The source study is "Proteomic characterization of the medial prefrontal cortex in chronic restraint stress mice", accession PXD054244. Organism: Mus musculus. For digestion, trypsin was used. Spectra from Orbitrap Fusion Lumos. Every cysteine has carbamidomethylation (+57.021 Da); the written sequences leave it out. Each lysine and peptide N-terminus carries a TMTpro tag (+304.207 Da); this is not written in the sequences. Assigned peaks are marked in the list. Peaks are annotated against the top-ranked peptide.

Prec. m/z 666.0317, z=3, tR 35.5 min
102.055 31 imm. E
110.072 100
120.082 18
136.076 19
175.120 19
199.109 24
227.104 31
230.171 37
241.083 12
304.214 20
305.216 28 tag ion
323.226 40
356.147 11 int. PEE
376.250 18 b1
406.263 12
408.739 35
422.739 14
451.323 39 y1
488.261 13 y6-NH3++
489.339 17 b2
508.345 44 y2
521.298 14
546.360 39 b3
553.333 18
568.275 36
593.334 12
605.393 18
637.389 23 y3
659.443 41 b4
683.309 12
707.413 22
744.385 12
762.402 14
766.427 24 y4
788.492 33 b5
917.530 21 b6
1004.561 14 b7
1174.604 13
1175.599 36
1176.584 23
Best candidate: ALGLEESPEEEGK 99%
Modified residues: only the fixed ones
Calculated mass: 1995.0657 Da
Mass error: +3.8 ppm
Share of listed intensity explained: 39%
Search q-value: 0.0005
Taxon: Mus musculus
Measured neutral mass: 1995.073 Da
Stretches of unproven order: P8-E9